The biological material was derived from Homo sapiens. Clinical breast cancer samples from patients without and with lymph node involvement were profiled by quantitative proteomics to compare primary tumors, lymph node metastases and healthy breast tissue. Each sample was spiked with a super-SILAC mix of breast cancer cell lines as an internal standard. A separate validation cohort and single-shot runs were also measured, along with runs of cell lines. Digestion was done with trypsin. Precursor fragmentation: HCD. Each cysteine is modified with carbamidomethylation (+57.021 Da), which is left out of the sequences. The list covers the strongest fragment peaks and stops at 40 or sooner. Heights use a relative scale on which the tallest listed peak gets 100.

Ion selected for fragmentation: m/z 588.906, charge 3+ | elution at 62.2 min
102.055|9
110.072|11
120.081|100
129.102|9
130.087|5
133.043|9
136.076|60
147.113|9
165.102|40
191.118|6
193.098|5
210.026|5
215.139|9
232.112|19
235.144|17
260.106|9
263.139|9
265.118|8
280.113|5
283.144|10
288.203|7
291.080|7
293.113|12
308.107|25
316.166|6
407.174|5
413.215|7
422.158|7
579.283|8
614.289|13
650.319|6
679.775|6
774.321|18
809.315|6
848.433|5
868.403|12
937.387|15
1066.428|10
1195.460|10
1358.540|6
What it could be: {"FCVYEEYCSNHEK": "99%"}
Modifications: only the fixed ones
Elemental formula: C76H105N19O26S2
Calculated monoisotopic mass: 1763.6920 Da
Intensity explained: 77%
Bond coverage: 10 of 12
Species: Homo sapiens
Order not fixed by the main ion series: S9-N10, H11-E12
Ion assignments: [(102.055, "Imm-E"), (110.072, "Imm-H"), (120.081, "Imm-F"), (129.102, "y1-H2O"), (130.087, "y1-NH3"), (133.043, "Imm-C(cam)"), (136.076, "Imm-Y"), (147.113, "y1"), (232.112, "int CV-CO"), (235.144, "int VY-CO"), (260.106, "int CV"), (263.139, "int VY"), (265.118, "int YE-CO"), (280.113, "a2"), (293.113, "int YE"), (308.107, "b2"), (407.174, "b3"), (413.215, "y3"), (422.158, "int YEE"), (614.289, "y5"), (679.775, "y10++"), (774.321, "y6"), (809.315, "y12++"), (937.387, "y7"), (1066.428, "y8"), (1195.460, "y9"), (1358.540, "y10")]